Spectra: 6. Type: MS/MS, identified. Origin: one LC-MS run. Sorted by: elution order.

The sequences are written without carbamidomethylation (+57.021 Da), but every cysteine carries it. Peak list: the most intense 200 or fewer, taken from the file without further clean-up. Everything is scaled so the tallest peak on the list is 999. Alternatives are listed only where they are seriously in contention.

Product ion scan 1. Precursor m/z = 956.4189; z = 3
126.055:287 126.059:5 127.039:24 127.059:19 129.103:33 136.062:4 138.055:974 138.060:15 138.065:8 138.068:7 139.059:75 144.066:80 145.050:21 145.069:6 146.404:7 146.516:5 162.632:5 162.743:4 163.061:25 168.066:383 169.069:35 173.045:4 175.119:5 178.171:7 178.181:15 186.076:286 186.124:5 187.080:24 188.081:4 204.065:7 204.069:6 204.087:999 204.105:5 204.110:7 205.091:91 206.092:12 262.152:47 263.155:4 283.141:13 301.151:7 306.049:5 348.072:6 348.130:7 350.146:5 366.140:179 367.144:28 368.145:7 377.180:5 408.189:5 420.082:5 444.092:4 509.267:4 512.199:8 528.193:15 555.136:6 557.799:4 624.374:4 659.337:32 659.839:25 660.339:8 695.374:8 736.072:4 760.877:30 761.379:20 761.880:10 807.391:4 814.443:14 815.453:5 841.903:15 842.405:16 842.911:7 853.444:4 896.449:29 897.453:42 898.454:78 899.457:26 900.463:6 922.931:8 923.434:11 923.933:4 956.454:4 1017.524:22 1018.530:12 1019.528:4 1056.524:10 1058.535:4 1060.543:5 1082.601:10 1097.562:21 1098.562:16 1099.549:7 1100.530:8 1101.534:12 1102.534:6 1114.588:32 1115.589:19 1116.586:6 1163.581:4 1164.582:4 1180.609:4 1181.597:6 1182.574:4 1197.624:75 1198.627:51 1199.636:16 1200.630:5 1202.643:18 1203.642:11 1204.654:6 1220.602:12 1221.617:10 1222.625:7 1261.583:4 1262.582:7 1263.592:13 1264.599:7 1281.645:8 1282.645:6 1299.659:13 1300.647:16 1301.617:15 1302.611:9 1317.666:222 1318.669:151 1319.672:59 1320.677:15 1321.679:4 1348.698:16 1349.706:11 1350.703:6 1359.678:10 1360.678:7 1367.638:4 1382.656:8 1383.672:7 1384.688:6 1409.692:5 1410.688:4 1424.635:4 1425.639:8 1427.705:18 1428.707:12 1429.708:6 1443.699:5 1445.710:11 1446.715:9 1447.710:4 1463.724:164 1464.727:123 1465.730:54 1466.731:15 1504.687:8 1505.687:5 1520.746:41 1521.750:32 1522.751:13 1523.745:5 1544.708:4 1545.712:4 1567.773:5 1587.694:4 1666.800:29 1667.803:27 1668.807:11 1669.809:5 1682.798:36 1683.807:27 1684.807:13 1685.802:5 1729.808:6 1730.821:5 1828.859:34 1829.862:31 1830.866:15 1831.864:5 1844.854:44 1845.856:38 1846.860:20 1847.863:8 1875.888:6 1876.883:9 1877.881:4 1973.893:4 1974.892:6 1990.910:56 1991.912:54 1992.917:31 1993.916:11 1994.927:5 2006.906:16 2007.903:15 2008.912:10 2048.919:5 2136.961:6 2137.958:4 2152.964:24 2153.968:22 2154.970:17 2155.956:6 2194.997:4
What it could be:
  DGKPLLNDSR with an N-glycan of about 1753 Da, composition not settled (prob. 0.90)
Observed mass: 2866.235 Da
Assignments: 262.152 [y2+], 814.443 [y7+], 283.141 [b3-H2O+], 923.434 [b9-NH3+], 138.055 [HexNAc fragment], 144.066 [HexNAc fragment], 168.066 [HexNAc-2H2O], 186.076 [HexNAc-H2O], 204.087 [HexNAc], 366.140 [HexHexNAc], 528.193 [Hex2HexNAc], 659.337 [Y1++], 760.877 [Y2++], 841.903 [Y3++], 1114.588 [Y0+], 1317.666 [Y1+], 1463.724 [Y1+Fuc+], 1520.746 [Y2+], 1666.800 [Y2+Fuc+], 1682.798 [Y3+], 1844.854 [Y4+], 2006.906 [Y5+], 186.124 [int(GK)], 145.069 [HexNAc fragment M+1], 169.069 [HexNAc-2H2O M+1], 187.080 [HexNAc-H2O M+1], 188.081 [HexNAc-H2O M+2], 205.091 [HexNAc M+1], 206.092 [HexNAc M+2], 263.155 [y2+ M+1], 367.144 [HexHexNAc M+1], 368.145 [HexHexNAc M+2], 659.839 [Y1++ M+1], 660.339 [Y1++ M+2], 761.379 [Y2++ M+1], 761.880 [Y2++ M+2], 815.453 [y7+ M+1], 842.405 [Y3++ M+1], 842.911 [Y3++ M+2], 1115.589 [Y0+ M+1], 1116.586 [Y0+ M+2], 1318.669 [Y1+ M+1], 1319.672 [Y1+ M+2], 1320.677 [Y1+ M+3], 1464.727 [Y1+Fuc+ M+1], 1465.730 [Y1+Fuc+ M+2], 1466.731 [Y1+Fuc+ M+3], 1521.750 [Y2+ M+1], 1522.751 [Y2+ M+2], 1523.745 [Y2+ M+3], 1667.803 [Y2+Fuc+ M+1], 1668.807 [Y2+Fuc+ M+2], 1669.809 [Y2+Fuc+ M+3], 1683.807 [Y3+ M+1], 1684.807 [Y3+ M+2], 1685.802 [Y3+ M+3], 1845.856 [Y4+ M+1], 1846.860 [Y4+ M+2], 1847.863 [Y4+ M+3], 2007.903 [Y5+ M+1], 2008.912 [Y5+ M+2]

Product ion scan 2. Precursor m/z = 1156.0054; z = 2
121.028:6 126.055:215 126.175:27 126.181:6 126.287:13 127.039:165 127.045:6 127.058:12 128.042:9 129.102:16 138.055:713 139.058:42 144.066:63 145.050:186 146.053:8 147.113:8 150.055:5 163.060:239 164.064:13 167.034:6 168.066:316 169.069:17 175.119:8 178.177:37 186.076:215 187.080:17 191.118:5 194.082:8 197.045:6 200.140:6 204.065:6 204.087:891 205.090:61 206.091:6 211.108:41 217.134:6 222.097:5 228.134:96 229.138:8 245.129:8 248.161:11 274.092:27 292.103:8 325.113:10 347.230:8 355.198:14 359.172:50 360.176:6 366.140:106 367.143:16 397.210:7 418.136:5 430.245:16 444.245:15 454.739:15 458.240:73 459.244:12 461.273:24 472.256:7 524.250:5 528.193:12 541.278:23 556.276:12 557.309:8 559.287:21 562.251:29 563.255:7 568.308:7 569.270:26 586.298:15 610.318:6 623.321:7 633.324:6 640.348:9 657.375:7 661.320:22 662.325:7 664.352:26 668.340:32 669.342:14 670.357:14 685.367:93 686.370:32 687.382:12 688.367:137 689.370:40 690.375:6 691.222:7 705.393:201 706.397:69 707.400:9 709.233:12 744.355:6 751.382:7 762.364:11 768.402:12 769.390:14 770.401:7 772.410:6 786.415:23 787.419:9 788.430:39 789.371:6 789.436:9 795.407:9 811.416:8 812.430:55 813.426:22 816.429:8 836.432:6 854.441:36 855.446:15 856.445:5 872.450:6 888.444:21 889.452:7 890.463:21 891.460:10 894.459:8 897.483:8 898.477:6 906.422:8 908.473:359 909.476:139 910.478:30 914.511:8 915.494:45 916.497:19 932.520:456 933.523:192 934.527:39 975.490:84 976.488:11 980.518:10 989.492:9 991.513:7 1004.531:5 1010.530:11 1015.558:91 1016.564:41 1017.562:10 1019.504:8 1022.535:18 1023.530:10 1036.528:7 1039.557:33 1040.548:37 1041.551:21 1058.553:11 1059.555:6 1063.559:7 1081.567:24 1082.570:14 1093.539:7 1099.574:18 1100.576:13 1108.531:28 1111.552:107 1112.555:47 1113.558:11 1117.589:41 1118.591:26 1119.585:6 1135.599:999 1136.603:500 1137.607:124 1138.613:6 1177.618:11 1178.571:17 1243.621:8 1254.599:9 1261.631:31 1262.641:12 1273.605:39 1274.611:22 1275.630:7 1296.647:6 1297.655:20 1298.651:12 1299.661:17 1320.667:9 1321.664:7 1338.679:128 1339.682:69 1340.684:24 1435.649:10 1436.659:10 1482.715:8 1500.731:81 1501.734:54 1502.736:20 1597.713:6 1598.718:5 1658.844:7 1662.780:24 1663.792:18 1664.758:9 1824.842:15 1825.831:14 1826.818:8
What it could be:
  VQPFN(HexNAc2Hex6)VTK (prob. 0.90)
PTMs: an N-glycan of composition HexNAc2Hex6 on N5
Protein's organism: Mus musculus
Observed mass: 2309.996 Da
Order taken from the database: V1-Q2, P3-F4
Assignments: 248.161 [y2+], 461.273 [y4+], 705.393 [y6+], 228.134 [b2+], 586.298 [b5+], 685.367 [b6+], 786.415 [b7+], 129.102 [y1-H2O+], 444.245 [y4-NH3+], 687.382 [y6-H2O+], 688.367 [y6-NH3+], 211.108 [b2-NH3+], 569.270 [b5-NH3+], 668.340 [b6-NH3+], 768.402 [b7-H2O+], 769.390 [b7-NH3+], 657.375 [a6+], 138.055 [HexNAc fragment], 144.066 [HexNAc fragment], 168.066 [HexNAc-2H2O], 186.076 [HexNAc-H2O], 204.087 [HexNAc], 366.140 [HexHexNAc], 528.193 [Hex2HexNAc], 932.520 [Y0+], 1135.599 [Y1+], 1338.679 [Y2+], 1500.731 [Y3+], 1662.780 [Y4+], 1824.842 [Y5+], 217.134 [int(PF-CO)], 245.129 [int(PF)], 359.172 [int(PFN)], 458.240 [int(PFNV)], 559.287 [int(PFNVT)], 139.058 [HexNAc fragment M+1], 169.069 [HexNAc-2H2O M+1], 187.080 [HexNAc-H2O M+1], 205.090 [HexNAc M+1], 206.091 [HexNAc M+2], 229.138 [b2+ M+1], 360.176 [int(PFN) M+1], 367.143 [HexHexNAc M+1], 459.244 [int(PFNV) M+1], 669.342 [b6-NH3+ M+1], 686.370 [b6+ M+1], 689.370 [y6-NH3+ M+1], 690.375 [y6-NH3+ M+2], 706.397 [y6+ M+1], 707.400 [y6+ M+2], 770.401 [b7-NH3+ M+1], 787.419 [b7+ M+1], 933.523 [Y0+ M+1], 934.527 [Y0+ M+2], 1136.603 [Y1+ M+1], 1137.607 [Y1+ M+2], 1138.613 [Y1+ M+3], 1339.682 [Y2+ M+1], 1340.684 [Y2+ M+2], 1501.734 [Y3+ M+1], 1502.736 [Y3+ M+2], 1663.792 [Y4+ M+1], 1825.831 [Y5+ M+1]

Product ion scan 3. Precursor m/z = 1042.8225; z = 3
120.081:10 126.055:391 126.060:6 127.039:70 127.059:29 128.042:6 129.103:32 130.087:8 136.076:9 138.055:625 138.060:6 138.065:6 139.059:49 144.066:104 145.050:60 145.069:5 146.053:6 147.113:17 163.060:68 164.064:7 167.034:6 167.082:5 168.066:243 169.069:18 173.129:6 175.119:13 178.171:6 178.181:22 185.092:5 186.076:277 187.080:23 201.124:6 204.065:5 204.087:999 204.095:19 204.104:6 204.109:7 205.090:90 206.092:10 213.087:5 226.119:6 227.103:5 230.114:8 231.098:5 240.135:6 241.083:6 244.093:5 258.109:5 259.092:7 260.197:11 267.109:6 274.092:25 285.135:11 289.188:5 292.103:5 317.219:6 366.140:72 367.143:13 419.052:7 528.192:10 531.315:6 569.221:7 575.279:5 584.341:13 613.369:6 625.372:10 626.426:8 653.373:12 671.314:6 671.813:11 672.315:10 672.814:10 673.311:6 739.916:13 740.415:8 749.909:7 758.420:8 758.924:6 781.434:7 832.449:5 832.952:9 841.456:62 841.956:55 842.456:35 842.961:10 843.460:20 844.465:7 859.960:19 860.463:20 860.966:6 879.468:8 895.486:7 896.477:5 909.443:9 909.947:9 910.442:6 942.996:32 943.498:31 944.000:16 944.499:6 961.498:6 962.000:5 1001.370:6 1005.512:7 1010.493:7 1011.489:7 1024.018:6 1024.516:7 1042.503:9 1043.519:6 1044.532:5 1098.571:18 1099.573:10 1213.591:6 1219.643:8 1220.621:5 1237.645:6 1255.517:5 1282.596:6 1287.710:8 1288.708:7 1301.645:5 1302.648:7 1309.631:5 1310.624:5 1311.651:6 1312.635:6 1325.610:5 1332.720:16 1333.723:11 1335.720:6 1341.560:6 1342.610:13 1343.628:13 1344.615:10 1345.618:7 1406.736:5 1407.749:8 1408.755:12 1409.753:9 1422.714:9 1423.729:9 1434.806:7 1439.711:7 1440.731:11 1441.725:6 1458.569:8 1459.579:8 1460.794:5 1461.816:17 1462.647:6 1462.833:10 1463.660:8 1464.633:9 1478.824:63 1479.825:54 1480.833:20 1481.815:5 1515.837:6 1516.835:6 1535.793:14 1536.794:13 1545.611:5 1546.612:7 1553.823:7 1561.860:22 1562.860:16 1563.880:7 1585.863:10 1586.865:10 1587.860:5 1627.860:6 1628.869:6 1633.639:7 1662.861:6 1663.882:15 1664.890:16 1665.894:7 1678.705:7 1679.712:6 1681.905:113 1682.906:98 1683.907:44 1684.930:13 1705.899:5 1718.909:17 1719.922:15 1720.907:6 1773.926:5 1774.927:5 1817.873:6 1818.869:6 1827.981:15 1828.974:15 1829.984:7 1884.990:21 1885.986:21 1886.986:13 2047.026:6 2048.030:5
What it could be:
  KLNLDGSN(HexNAc5Hex3Fuc1)YTLLK (prob. 0.90)
PTMs: an N-glycan of composition HexNAc5Hex3Fuc1 on N8
Observed mass: 3125.446 Da
Order taken from the database: K1-D5, G6-L11
Assignments: 147.113 [y1+], 260.197 [y2+], 584.341 [b5+], 1332.720 [b12+], 129.103 [y1-H2O+], 138.055 [HexNAc fragment], 144.066 [HexNAc fragment], 168.066 [HexNAc-2H2O], 186.076 [HexNAc-H2O], 204.087 [HexNAc], 366.140 [HexHexNAc], 739.916 [Y0++], 841.456 [Y1++], 942.996 [Y2++], 1478.824 [Y0+], 1681.905 [Y1+], 1827.981 [Y1+Fuc+], 1884.990 [Y2+], 139.059 [HexNAc fragment M+1], 145.069 [HexNAc fragment M+1], 169.069 [HexNAc-2H2O M+1], 187.080 [HexNAc-H2O M+1], 367.143 [HexHexNAc M+1], 740.415 [Y0++ M+1], 841.956 [Y1++ M+1], 842.456 [Y1++ M+2], 842.961 [Y1++ M+3], 943.498 [Y2++ M+1], 944.000 [Y2++ M+2], 944.499 [Y2++ M+3], 1333.723 [b12+ M+1], 1479.825 [Y0+ M+1], 1480.833 [Y0+ M+2], 1682.906 [Y1+ M+1], 1683.907 [Y1+ M+2], 1828.974 [Y1+Fuc+ M+1], 1829.984 [Y1+Fuc+ M+2], 1885.986 [Y2+ M+1], 1886.986 [Y2+ M+2]

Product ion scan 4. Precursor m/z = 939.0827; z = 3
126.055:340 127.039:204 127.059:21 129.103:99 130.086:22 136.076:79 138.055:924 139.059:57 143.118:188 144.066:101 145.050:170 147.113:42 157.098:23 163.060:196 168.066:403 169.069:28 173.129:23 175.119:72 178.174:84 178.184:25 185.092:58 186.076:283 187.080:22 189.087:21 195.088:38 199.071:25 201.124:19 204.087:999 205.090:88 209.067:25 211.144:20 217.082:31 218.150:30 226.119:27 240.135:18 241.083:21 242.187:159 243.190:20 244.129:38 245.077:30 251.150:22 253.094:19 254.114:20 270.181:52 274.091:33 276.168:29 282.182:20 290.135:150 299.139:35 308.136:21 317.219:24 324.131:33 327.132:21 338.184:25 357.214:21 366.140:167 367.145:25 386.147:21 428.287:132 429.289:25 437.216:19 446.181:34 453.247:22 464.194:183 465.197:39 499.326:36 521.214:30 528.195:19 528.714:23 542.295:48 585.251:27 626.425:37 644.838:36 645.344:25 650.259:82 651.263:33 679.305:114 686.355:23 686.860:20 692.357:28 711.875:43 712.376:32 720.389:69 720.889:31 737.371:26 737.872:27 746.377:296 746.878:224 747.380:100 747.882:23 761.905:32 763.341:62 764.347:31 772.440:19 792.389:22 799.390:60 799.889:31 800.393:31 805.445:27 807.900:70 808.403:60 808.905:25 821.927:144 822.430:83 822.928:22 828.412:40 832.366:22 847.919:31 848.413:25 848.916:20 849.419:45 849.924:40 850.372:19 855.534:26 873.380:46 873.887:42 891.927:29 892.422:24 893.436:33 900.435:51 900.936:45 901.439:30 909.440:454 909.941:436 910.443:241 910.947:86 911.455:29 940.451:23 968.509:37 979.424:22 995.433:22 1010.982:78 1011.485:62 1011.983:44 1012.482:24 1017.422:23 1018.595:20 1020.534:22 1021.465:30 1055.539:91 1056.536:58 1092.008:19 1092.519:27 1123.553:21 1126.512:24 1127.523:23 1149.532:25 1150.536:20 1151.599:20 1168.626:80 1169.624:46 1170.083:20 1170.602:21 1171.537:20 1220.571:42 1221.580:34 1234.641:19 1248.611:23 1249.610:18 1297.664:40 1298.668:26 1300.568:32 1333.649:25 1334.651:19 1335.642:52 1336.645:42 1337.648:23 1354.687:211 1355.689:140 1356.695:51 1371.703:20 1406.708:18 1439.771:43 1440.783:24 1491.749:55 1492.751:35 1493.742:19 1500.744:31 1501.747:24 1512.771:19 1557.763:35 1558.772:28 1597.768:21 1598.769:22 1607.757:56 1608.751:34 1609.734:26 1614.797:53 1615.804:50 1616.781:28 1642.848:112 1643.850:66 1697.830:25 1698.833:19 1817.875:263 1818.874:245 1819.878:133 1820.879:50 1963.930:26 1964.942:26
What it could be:
  YYHGELSYLN(HexNAc2Hex4Fuc1)VTR (prob. 0.90)
PTMs: an N-glycan of composition HexNAc2Hex4Fuc1 on N10
Observed mass: 2814.226 Da
Order taken from the database: S7-L9, N10-V11
Assignments: 175.119 [y1+], 276.168 [y2+], 644.838 [y11++], 464.194 [b3+], 521.214 [b4+], 650.259 [b5+], 763.341 [b6+], 1126.512 [b9+], 446.181 [b3-H2O+], 299.139 [a2+], 138.055 [HexNAc fragment], 144.066 [HexNAc fragment], 168.066 [HexNAc-2H2O], 186.076 [HexNAc-H2O], 204.087 [HexNAc], 366.140 [HexHexNAc], 807.900 [Y0++], 909.440 [Y1++], 1010.982 [Y2++], 1614.797 [Y0+], 1817.875 [Y1+], 1963.930 [Y1+Fuc+], 173.129 [int(LS-CO)], 195.088 [int(HG)], 201.124 [int(LS)], 324.131 [int(HGE)], 437.216 [int(HGEL)], 136.076 [Y immonium], 139.059 [HexNAc fragment M+1], 169.069 [HexNAc-2H2O M+1], 187.080 [HexNAc-H2O M+1], 205.090 [HexNAc M+1], 367.145 [HexHexNAc M+1], 465.197 [b3+ M+1], 645.344 [y11++ M+1], 651.263 [b5+ M+1], 764.347 [b6+ M+1], 808.403 [Y0++ M+1], 808.905 [Y0++ M+2], 909.941 [Y1++ M+1], 910.443 [Y1++ M+2], 910.947 [Y1++ M+3], 1011.485 [Y2++ M+1], 1011.983 [Y2++ M+2], 1012.482 [Y2++ M+3], 1127.523 [b9+ M+1], 1615.804 [Y0+ M+1], 1818.874 [Y1+ M+1], 1819.878 [Y1+ M+2], 1820.879 [Y1+ M+3], 1964.942 [Y1+Fuc+ M+1]

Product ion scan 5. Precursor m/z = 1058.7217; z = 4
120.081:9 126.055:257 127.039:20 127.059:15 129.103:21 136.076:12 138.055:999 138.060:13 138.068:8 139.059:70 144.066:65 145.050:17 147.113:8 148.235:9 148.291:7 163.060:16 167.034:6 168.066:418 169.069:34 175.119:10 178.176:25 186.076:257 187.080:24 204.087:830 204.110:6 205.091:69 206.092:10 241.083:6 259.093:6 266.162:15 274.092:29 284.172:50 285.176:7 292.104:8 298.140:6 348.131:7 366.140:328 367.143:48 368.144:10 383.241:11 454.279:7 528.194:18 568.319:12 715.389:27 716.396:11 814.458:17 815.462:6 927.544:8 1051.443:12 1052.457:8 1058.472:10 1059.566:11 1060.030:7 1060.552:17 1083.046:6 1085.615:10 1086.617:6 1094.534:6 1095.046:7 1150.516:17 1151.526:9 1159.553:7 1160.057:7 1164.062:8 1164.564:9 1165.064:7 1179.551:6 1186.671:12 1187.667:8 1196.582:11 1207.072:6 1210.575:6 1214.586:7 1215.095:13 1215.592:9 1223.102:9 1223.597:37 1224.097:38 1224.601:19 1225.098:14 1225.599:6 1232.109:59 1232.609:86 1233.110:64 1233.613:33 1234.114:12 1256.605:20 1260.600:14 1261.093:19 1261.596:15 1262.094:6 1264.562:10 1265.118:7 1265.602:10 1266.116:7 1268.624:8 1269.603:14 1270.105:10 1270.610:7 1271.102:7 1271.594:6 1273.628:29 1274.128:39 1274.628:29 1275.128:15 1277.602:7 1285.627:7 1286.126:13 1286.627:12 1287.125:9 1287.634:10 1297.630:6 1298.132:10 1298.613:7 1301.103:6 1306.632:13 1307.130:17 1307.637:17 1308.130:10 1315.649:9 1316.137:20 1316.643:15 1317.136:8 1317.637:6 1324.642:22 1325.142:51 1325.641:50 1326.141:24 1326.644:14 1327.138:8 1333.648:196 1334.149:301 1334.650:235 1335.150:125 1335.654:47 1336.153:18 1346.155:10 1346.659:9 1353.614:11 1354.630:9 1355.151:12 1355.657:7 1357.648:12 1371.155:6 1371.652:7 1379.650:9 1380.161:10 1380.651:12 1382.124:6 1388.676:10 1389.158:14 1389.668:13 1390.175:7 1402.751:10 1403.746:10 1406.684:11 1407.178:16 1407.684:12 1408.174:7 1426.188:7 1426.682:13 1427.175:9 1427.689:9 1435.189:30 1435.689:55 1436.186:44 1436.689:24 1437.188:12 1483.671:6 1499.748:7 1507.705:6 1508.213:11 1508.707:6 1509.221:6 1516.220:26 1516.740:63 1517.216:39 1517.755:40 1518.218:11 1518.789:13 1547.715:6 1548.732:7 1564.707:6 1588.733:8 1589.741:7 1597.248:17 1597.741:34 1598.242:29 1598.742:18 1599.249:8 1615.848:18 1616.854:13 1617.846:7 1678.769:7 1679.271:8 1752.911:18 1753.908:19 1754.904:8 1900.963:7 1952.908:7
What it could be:
  FQN(HexNAc4Hex5Fuc1)SSFHVNSETGTLVFNAVHK (prob. 0.90)
PTMs: an N-glycan of composition HexNAc4Hex5Fuc1 on N3
Protein's organism: Mus musculus
Observed mass: 4230.858 Da
Order taken from the database: F1-F6, V8-N9, S10-E11, G13-L15, N18-A19, H21-K22
Assignments: 284.172 [y2+], 383.241 [y3+], 568.319 [y5+], 715.389 [y6+], 814.458 [y7+], 1085.615 [y10+], 1186.671 [y11+], 1402.751 [y13+], 1615.848 [y15+], 1752.911 [y16+], 129.103 [y1-H2O+], 266.162 [y2-H2O+], 138.055 [HexNAc fragment], 144.066 [HexNAc fragment], 168.066 [HexNAc-2H2O], 186.076 [HexNAc-H2O], 204.087 [HexNAc], 366.140 [HexHexNAc], 528.194 [Hex2HexNAc], 1232.109 [Y0++], 1333.648 [Y1++], 1406.684 [Y1+Fuc++], 1435.189 [Y2++], 1516.220 [Y3++], 1597.248 [Y4++], 139.059 [HexNAc fragment M+1], 169.069 [HexNAc-2H2O M+1], 187.080 [HexNAc-H2O M+1], 205.091 [HexNAc M+1], 206.092 [HexNAc M+2], 285.176 [y2+ M+1], 367.143 [HexHexNAc M+1], 368.144 [HexHexNAc M+2], 716.396 [y6+ M+1], 815.462 [y7+ M+1], 1086.617 [y10+ M+1], 1187.667 [y11+ M+1], 1232.609 [Y0++ M+1], 1233.110 [Y0++ M+2], 1233.613 [Y0++ M+3], 1334.149 [Y1++ M+1], 1334.650 [Y1++ M+2], 1335.150 [Y1++ M+3], 1403.746 [y13+ M+1], 1407.178 [Y1+Fuc++ M+1], 1407.684 [Y1+Fuc++ M+2], 1408.174 [Y1+Fuc++ M+3], 1435.689 [Y2++ M+1], 1436.186 [Y2++ M+2], 1436.689 [Y2++ M+3], 1597.741 [Y4++ M+1], 1598.242 [Y4++ M+2], 1598.742 [Y4++ M+3], 1616.854 [y15+ M+1], 1617.846 [y15+ M+2], 1753.908 [y16+ M+1], 1754.904 [y16+ M+2]

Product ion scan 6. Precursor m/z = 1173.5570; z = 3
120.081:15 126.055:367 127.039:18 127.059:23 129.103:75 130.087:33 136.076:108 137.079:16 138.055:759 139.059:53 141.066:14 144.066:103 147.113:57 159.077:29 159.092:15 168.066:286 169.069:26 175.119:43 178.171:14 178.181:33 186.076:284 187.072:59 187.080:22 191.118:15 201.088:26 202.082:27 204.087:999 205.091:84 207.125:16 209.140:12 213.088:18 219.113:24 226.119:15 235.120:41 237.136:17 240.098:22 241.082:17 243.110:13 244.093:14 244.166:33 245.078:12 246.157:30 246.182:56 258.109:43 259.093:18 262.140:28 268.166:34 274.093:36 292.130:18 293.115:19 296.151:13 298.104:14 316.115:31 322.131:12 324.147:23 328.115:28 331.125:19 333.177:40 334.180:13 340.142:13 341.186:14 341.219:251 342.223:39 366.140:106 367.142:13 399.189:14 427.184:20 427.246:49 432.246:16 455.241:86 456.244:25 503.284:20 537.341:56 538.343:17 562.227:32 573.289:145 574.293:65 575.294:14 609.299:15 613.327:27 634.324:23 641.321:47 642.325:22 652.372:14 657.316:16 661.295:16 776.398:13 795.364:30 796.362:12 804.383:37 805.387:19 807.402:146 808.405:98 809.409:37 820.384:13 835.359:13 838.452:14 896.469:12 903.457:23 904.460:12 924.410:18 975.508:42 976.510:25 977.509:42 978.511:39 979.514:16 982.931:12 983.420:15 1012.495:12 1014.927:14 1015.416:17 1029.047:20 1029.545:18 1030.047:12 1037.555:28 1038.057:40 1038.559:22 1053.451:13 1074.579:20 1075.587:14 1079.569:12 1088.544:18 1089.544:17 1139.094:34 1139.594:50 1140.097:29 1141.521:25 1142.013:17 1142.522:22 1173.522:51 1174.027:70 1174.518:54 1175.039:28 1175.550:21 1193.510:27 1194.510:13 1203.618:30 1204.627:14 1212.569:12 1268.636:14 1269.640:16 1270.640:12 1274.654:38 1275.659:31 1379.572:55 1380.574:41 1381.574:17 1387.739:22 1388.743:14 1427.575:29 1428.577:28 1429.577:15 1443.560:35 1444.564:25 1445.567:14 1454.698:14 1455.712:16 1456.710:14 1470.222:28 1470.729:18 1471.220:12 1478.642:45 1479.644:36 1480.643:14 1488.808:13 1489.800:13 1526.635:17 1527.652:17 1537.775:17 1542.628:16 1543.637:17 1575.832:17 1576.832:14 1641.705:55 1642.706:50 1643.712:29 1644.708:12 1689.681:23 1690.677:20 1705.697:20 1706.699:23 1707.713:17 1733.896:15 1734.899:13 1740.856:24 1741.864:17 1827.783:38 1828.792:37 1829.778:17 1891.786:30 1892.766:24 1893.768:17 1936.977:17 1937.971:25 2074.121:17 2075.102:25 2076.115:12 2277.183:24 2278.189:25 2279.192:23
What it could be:
  VSVVNSTLAEVHWDPVPPK, glycosylated (about 1445 Da of glycan, composition uncertain) (prob. 0.90)
Observed mass: 3517.649 Da
Assignments: 147.113 [y1+], 244.166 [y2+], 341.219 [y3+], 537.341 [y5+], 975.508 [y8+], 1074.579 [y9+], 1203.618 [y10+], 1274.654 [y11+], 1387.739 [y12+], 1575.832 [y14+], 1537.775 [b14+], 1733.896 [b16+], 129.103 [y1-H2O+], 130.087 [y1-NH3+], 268.166 [b3-H2O+], 138.055 [HexNAc fragment], 144.066 [HexNAc fragment], 168.066 [HexNAc-2H2O], 186.076 [HexNAc-H2O], 204.087 [HexNAc], 366.140 [HexHexNAc], 1037.555 [Y0++], 1139.094 [Y1++], 2277.183 [Y1+], 201.088 [int(AE)], 202.082 [int(NS)], 209.140 [int(VH-CO)], 213.088 [int(DP)], 237.136 [int(VH)], 296.151 [int(HW-CO)], 324.147 [int(HW)], 159.092 [W immonium], 139.059 [HexNAc fragment M+1], 169.069 [HexNAc-2H2O M+1], 187.080 [HexNAc-H2O M+1], 205.091 [HexNAc M+1], 342.223 [y3+ M+1], 367.142 [HexHexNAc M+1], 538.343 [y5+ M+1], 976.510 [y8+ M+1], 1038.057 [Y0++ M+1], 1038.559 [Y0++ M+2], 1075.587 [y9+ M+1], 1139.594 [Y1++ M+1], 1140.097 [Y1++ M+2], 1204.627 [y10+ M+1], 1275.659 [y11+ M+1], 1388.743 [y12+ M+1], 1576.832 [y14+ M+1], 1734.899 [b16+ M+1], 2278.189 [Y1+ M+1], 2279.192 [Y1+ M+2]

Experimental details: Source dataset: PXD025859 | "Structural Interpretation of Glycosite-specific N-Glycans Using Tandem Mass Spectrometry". Proteins were digested with trypsin. Precursors were fragmented using HCD; instrument: Orbitrap Fusion Lumos.